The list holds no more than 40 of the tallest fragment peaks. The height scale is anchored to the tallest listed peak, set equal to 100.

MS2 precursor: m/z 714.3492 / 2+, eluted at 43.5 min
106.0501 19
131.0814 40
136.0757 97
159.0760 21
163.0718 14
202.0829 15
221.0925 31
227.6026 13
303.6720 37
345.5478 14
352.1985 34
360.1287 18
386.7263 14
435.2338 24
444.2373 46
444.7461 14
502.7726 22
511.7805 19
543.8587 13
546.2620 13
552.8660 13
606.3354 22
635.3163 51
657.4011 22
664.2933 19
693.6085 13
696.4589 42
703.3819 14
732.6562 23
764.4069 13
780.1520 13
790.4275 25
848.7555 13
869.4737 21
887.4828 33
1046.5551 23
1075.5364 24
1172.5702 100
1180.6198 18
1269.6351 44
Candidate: SAPPTRGPPPSYGGS (highly likely)
Monoisotopic mass: 1426.6841 Da
Share of listed intensity explained: 46%
From protein: RNA-binding motif protein, X chromosome (RBMX, P38159)
Position in protein: 293-307
Species: Homo sapiens
Annotated peaks: 106.0501: y1, 163.0718: y2, 664.2933: y7, 1172.5702: y12, 1269.6351: y13, 635.3163: y13++, 159.0760: b2, 764.4069: b8, 202.0829: y3-H2O, 131.0814: a2, 221.0925: internal YG, 606.3354: internal PPTRGP, 136.0757: Y immonium

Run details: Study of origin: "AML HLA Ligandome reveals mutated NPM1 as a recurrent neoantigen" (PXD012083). Taxonomy: Homo sapiens. Recorded for this sample: material: peripheral blood mononuclear cells; clinical group: acute myeloid leukemia; extract: HLA-bound peptides (immunoprecipitation). The experiment did not involve protease digestion of the sample. Fragmentation method: HCD.